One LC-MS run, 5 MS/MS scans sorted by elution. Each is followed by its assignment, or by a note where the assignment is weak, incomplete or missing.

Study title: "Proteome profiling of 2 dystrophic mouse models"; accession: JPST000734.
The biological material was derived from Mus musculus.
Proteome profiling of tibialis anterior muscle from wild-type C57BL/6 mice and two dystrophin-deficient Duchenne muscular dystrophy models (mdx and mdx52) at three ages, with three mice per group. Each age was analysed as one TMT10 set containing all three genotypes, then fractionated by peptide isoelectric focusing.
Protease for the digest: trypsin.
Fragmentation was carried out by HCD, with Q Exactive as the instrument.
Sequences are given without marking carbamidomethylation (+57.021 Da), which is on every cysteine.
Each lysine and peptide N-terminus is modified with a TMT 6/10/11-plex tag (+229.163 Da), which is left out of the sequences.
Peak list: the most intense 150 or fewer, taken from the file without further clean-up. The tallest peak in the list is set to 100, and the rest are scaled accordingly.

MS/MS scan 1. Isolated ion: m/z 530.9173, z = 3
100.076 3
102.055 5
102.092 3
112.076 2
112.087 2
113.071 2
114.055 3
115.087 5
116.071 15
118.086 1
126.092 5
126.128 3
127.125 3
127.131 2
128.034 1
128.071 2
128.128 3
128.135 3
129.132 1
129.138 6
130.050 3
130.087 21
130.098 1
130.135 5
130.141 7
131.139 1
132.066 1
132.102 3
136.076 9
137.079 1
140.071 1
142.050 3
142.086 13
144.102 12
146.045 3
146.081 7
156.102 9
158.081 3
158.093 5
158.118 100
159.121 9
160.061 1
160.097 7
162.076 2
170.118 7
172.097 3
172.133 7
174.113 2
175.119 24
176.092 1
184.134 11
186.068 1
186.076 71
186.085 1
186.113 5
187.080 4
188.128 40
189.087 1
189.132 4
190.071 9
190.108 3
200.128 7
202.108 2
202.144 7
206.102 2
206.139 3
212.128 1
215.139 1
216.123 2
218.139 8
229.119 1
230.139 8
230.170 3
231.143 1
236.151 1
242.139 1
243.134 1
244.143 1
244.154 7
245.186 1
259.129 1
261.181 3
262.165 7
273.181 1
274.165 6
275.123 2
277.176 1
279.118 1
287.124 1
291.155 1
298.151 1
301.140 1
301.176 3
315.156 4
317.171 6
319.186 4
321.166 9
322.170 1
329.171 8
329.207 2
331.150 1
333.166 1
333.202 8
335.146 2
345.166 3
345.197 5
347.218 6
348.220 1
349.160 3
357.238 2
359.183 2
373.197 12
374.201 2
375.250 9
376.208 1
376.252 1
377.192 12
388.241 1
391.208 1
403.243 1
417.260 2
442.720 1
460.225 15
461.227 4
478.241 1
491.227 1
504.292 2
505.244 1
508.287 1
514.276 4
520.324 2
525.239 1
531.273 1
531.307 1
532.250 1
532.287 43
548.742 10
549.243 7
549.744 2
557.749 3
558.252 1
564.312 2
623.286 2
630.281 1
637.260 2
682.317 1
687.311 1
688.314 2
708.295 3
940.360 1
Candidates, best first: no reliable match

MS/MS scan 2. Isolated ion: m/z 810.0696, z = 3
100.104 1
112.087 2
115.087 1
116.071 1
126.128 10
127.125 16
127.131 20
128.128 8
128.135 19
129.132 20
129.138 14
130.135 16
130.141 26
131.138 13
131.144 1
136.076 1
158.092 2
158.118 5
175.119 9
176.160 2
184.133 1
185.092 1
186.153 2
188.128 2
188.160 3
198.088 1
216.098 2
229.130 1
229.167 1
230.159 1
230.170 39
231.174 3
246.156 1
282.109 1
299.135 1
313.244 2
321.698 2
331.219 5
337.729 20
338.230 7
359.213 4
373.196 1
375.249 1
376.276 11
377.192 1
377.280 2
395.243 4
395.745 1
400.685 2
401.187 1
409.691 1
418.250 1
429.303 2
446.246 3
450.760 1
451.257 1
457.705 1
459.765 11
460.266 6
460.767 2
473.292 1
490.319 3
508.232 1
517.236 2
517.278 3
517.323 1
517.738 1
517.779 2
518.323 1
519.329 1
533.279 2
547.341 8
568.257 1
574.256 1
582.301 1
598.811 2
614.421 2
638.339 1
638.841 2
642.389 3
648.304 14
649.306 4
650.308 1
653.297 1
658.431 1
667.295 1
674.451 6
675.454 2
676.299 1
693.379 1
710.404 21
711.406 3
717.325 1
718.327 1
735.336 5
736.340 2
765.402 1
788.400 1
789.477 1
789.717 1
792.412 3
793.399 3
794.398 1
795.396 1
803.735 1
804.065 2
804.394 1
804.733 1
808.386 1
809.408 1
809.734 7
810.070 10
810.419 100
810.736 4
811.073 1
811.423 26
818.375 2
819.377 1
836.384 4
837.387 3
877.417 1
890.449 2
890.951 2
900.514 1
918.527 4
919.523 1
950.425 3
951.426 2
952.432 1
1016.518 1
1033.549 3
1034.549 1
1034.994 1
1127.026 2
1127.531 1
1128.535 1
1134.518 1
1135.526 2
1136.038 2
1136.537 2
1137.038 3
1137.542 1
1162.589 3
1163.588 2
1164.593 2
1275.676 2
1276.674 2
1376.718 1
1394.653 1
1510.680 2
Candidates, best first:
* ESSDSTNTTIEDEDAKAR picked at isotope +1, very high, 99%
Monoisotopic mass: 2426.1815 Da | Protein's organism: Mus musculus
Identified fragments:
ion	m/z
intact tag	230.170
tag reporter	130.141
tag reporter	127.131
tag reporter	129.132
y_4++	337.729
tag reporter	128.135
tag reporter	130.135
tag reporter	127.125
b_4+	648.304
tag reporter	129.138
tag reporter	131.138
y_6++	459.765
tag reporter	126.128
p+++ 13C	810.070
y_1+	175.119
tag reporter	128.128
p+++	809.734
y_4++ 13C	338.230
y_6++ 13C	460.266
y_4+	674.451
b_5+	735.336
a_1+	331.219
b_1+	359.213
b_6+	836.384
y_5++	395.243
b_4+ 13C	649.306
y_6+	918.527
y_7+	1033.549
b_6+ 13C	837.387
b_2+	446.246
b_7+	950.425
y_8+	1162.589
y_7++	517.278
intact tag 13C	231.174
b_9-H2O+ 13C2	1136.537
b_9-H2O+ 13C	1135.526
p-NH3+++	804.065
y_14++ 13C	890.951
b_6-H2O+	818.375
y_8+ 13C	1163.588
y_4+ 13C	675.454
b_5+ 13C	736.340
y_7++ 13C	517.779
b_7+ 13C	951.426
y_9+	1275.676
TN internal	216.098
y_14++	890.449
y_6++ 13C2	460.767
y_9+ 13C	1276.674
b_3+	533.279
y_9++ 13C	638.841
immonium R-NH3	112.087
y_1-NH3+	158.092
AK internal	429.303
y_8+ 13C2	1164.593
TN-H2O internal	198.088
b_5-H2O+	717.325
b_9-H2O+ 13C3	1137.542
y_7+ 13C	1034.549
y_6+ 13C	919.523
p-NH3+++ 13C2	804.733
y_2+	246.156
y_5+	789.477
p-NH3+++ 13C	804.394
b_6-H2O+ 13C	819.377
y_10+	1376.718
p-H2O+++	803.735
tag reporter	131.144
y_5++ 13C	395.745
b_7+ 13C2	952.432
b_11+	1394.653
y_7-NH3+	1016.518
a_6+	808.386
y_17++	1034.994
b_9-H2O+	1134.518
y_6-H2O+	900.514
y_6-H2O++	450.760
a_2+	418.250
y_6-H2O++ 13C	451.257
b_4+ 13C2	650.308
b_5-H2O+ 13C	718.327
y_9++	638.339
y_2-NH3+	229.130

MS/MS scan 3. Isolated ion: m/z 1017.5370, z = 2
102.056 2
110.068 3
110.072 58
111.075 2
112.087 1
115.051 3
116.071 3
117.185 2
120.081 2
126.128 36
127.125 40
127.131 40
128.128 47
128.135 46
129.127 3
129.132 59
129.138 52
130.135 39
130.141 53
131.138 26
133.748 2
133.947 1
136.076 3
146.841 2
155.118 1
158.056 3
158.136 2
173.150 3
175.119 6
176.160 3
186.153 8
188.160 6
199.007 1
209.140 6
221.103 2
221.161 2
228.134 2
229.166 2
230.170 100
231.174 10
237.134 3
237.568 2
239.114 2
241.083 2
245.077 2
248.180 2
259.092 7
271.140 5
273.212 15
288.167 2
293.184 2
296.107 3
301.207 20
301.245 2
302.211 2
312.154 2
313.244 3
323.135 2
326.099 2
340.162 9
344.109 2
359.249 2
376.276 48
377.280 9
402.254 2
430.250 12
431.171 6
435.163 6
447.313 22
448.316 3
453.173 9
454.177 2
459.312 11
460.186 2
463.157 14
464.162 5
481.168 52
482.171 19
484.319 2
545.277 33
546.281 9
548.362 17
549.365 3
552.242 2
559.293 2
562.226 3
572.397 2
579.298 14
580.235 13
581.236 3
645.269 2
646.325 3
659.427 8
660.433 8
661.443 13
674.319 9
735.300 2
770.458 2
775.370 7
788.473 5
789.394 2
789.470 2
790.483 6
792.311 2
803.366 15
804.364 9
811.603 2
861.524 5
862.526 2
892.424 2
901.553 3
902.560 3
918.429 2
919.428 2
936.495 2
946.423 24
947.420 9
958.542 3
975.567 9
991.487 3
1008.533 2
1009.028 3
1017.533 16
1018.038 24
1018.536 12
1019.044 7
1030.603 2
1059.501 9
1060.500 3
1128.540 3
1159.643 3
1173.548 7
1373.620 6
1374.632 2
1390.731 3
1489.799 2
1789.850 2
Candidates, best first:
* AEDEEE(me)INAELTAK, high, 90%
Monoisotopic mass: 2033.0570 Da | Precursor mass error: +1.2 ppm
Identified fragments:
ion	m/z
intact tag	230.170
tag reporter	129.132
tag reporter	130.141
tag reporter	129.138
y_1+	376.276
tag reporter	128.128
tag reporter	128.135
tag reporter	127.131
tag reporter	127.125
tag reporter	130.135
tag reporter	126.128
b_3+	545.277
tag reporter	131.138
p++ 13C	1018.038
b_6+	946.423
y_2+	447.313
b_1+	301.207
y_3+	548.362
p++	1017.533
b_5+	803.366
a_1+	273.212
y_4+	661.443
b_2+	430.250
p++ 13C2	1018.536
intact tag 13C	231.174
b_3+ 13C	546.281
y_7+	975.567
y_1+ 13C	377.280
b_5+ 13C	804.364
b_6+ 13C	947.420
b_7+	1059.501
b_4+	674.319
a_5+	775.370
p++ 13C3	1019.044
b_8+	1173.548
b_10+	1373.620
y_5+	790.483
y_6+	861.524
p-NH3++	1009.028
y_7-NH3+	958.542
a_4+	646.325
tag reporter	129.127
y_2+ 13C	448.316
b_7+ 13C	1060.500
y_3+ 13C	549.365
b_10+ 13C	1374.632
a_6+	918.429
immonium E	102.056
p-H2O++	1008.533
a_2+	402.254
a_6+ 13C	919.428
y_11+	1489.799
y_6+ 13C	862.526
b_1+ 13C	302.211
y_1-NH3+	359.249

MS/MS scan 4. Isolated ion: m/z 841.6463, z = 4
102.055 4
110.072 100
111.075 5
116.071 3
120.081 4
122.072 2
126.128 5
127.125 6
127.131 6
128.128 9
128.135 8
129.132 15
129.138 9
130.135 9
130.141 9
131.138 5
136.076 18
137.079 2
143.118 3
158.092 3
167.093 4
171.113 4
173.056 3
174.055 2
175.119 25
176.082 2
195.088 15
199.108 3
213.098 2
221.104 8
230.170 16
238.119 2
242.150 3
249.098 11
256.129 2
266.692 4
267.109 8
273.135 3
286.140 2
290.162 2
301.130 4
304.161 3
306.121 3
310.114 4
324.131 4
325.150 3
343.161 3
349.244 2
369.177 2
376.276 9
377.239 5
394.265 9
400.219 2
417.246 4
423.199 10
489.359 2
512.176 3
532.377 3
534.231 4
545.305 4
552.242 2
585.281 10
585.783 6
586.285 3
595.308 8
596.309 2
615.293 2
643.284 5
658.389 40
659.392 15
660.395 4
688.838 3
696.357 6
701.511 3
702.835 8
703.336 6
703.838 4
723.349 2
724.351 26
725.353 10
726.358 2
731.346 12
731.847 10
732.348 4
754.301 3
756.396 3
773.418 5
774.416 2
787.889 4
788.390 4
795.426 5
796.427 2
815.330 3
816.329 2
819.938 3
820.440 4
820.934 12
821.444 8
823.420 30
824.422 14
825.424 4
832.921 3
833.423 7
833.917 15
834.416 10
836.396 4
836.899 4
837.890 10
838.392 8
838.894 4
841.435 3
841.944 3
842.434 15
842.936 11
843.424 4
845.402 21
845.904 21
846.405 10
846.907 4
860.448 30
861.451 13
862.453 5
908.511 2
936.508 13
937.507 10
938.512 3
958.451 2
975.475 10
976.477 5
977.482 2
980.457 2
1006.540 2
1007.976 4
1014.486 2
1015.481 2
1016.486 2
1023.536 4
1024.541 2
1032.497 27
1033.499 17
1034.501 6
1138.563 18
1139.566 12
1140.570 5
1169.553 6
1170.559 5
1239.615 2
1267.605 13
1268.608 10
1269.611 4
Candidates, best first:
* FW(diox)EVISDEHGIDPTGSYHGDSDLQLER, high, 90%
Monoisotopic mass: 3362.5530 Da | Precursor mass error: +0.9 ppm
Identified fragments:
ion	m/z
immonium H	110.072
y_5+	658.389
b_4+	823.420
y_7+	860.448
y_9+	1032.497
b_3+	724.351
y_1+	175.119
b_12++	845.402
b_12++ 13C	845.904
b_7+	1138.563
immonium Y	136.076
y_9+ 13C	1033.499
intact tag	230.170
tag reporter	129.132
y_5+ 13C	659.392
HG internal	195.088
b_4+ 13C	824.422
b_8+	1267.605
b_5+	936.508
y_7+ 13C	861.451
b_10++	731.346
b_7+ 13C	1139.566
EH-H2O internal	249.098
y_8+	975.475
y_10++	585.281
b_10++ 13C	731.847
b_8+ 13C	1268.608
b_3+ 13C	725.353
b_5+ 13C	937.507
y_15++	837.890
b_12++ 13C2	846.405
HGID internal	423.199
tag reporter	130.135
tag reporter	128.128
tag reporter	129.138
tag reporter	130.141
tag reporter	128.135
y_15++ 13C	838.392
b_9++	702.835
EH internal	267.109
b_2+	595.308
y_10++ 13C	585.783
tag reporter	127.131
a_3+	696.357
b_9++ 13C	703.336
y_9+ 13C2	1034.501
y_10+	1169.553
tag reporter	127.125
a_4+	795.426
immonium H 13C	111.075
y_8+ 13C	976.477
y_6+	773.418
PTGSYH internal	643.284
tag reporter	126.128
y_7+ 13C2	862.453
b_1+	377.239
y_10+ 13C	1170.559
tag reporter	131.138
b_7+ 13C2	1140.570
b_8+ 13C2	1269.611
HGD internal	310.114
immonium F	120.081
b_12++ 13C3	846.907
b_11++	787.889
y_3+	417.246
GI internal	171.113
b_4+ 13C2	825.424
EHG internal	324.131
b_11++ 13C	788.390
b_6+	1023.536
immonium E	102.055
HG-CO internal	167.093
y_4+	545.305
b_10++ 13C2	732.348
YH internal	301.130
b_9++ 13C2	703.838
y_7-NH3+	843.424
y_5+ 13C2	660.395
b_12-H2O++ 13C	836.899
y_15++ 13C2	838.894
b_12-H2O++	836.396
EHG-H2O internal	306.121
y_10++ 13C2	586.285
GD internal	173.056
y_2+	304.161
y_1-NH3+	158.092
PTGS internal	343.161
y_6-NH3+	756.396
GI-CO internal	143.118
LQ internal	242.150
YH-CO internal	273.135
PT internal	199.108
b_5+ 13C2	938.512
a_4+ 13C	796.427
b_2+ 13C	596.309
GID internal	286.140
b_3+ 13C2	726.358
y_9-H2O+	1014.486
y_9-H2O+ 13C	1015.481
a_5+	908.511
a_1+	349.244
y_3-NH3+	400.219
y_8+ 13C2	977.482
immonium Y 13C	137.079
y_9-H2O+ 13C2	1016.486
y_6+ 13C	774.416
PTG internal	256.129
PTG-H2O internal	238.119
b_6+ 13C	1024.541
y_8-NH3+	958.451
a_8+	1239.615
y_18++	980.457

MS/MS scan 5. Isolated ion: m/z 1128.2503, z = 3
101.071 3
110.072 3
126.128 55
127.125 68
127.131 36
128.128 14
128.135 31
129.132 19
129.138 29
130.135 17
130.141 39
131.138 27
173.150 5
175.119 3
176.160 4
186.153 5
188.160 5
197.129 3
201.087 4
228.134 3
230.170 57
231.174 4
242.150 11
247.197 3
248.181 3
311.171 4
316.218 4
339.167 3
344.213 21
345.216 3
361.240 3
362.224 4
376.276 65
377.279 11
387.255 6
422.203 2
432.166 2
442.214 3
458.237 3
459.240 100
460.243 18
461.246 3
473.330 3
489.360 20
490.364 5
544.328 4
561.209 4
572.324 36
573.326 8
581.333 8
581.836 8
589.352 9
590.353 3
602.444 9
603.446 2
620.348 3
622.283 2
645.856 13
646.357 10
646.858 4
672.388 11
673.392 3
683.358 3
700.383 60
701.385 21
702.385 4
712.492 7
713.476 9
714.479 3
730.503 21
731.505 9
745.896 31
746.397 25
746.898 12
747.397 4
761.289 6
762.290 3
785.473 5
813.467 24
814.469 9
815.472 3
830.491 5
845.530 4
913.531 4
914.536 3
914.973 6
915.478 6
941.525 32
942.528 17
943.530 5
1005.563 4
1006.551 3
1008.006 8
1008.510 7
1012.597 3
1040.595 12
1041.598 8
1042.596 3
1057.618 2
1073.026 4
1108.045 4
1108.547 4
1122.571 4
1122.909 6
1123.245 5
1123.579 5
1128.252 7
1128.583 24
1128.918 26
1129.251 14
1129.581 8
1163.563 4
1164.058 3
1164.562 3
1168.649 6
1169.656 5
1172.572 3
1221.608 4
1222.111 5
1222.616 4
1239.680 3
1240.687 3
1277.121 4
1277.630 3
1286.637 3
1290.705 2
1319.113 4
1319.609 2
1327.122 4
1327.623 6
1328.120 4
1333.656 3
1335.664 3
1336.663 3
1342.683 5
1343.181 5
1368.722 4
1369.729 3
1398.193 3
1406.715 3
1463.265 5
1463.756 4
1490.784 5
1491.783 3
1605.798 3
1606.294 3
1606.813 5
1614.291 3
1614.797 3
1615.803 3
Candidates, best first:
* NDLQLQVQAEADGLAD(-h2o)AEERCDQLIK, low, 55%
* NDLQLQVQAEAD(-h2o)GLADAEERCDQLIK, very low, 20%
Identified fragments, taking the likeliest candidate:
ion	m/z
b_2+	459.240
tag reporter	127.125
y_1+	376.276
b_4+	700.383
intact tag	230.170
tag reporter	126.128
tag reporter	130.141
tag reporter	127.131
b_3+	572.324
b_6+	941.525
y_10++	745.896
tag reporter	128.135
tag reporter	129.138
tag reporter	131.138
p+++ 13C2	1128.918
y_10++ 13C	746.397
b_5+	813.467
p+++ 13C	1128.583
b_1+	344.213
y_4+	730.503
b_4+ 13C	701.385
y_2+	489.360
tag reporter	129.132
b_2+ 13C	460.243
b_6+ 13C	942.528
tag reporter	130.135
tag reporter	128.128
p+++ 13C3	1129.251
y_8++	645.856
y_10++ 13C2	746.898
b_7+	1040.595
a_4+	672.388
y_1+ 13C	377.279
LQ internal	242.150
y_8++ 13C	646.357
b_5+ 13C	814.469
y_4-NH3+	713.476
y_4+ 13C	731.505
y_3+	602.444
y_7++ 13C	581.836
b_7+ 13C	1041.598
y_16++	1008.006
y_7++	581.333
b_3+ 13C	573.326
p+++	1128.252
y_4-H2O+	712.492
y_16++ 13C	1008.510
b_22++ 13C	1327.623
p-NH3+++ 13C	1122.909
b_8+	1168.649
y_14++	914.973
y_14++ 13C	915.478
y_10+	1490.784
b_8+ 13C	1169.656
y_2+ 13C	490.364
a_5+	785.473
y_20++ 13C	1222.111
p-NH3+++ 13C2	1123.245
b_6+ 13C2	943.530
p-NH3+++ 13C3	1123.579
y_6+	1005.563
y_18++ 13C	1108.547
a_3+	544.328
a_6+	913.531
a_1+	316.218
y_8++ 13C2	646.858
intact tag 13C	231.174
y_19-NH3++	1163.563
b_10+	1368.722
y_20++	1221.608
y_10++ 13C3	747.397
y_20++ 13C2	1222.616
b_22++	1327.122
p-NH3+++	1122.571
b_22++ 13C2	1328.120
b_4+ 13C2	702.385
ERCD internal	561.209
y_5+	845.530
y_21-NH3++	1277.121
y_18++	1108.045
AE internal	201.087
immonium Q	101.071
y_19-NH3++ 13C2	1164.562
b_2+ 13C2	461.246
a_7+	1012.597
y_10+ 13C	1491.783
y_21-NH3++ 13C	1277.630
b_9+	1239.680
y_4-NH3+ 13C	714.479
b_1+ 13C	345.216
a_6+ 13C	914.536
b_9+ 13C	1240.687
b_2-NH3+	442.214
GLAD(-h2o) internal	339.167
y_19-NH3++ 13C	1164.058
QV internal	228.134
b_4-NH3+	683.358
a_4+ 13C	673.392
b_10+ 13C	1369.729
b_5+ 13C2	815.472
b_7+ 13C2	1042.596
y_3+ 13C	603.446
y_8+	1290.705
RCD internal	432.166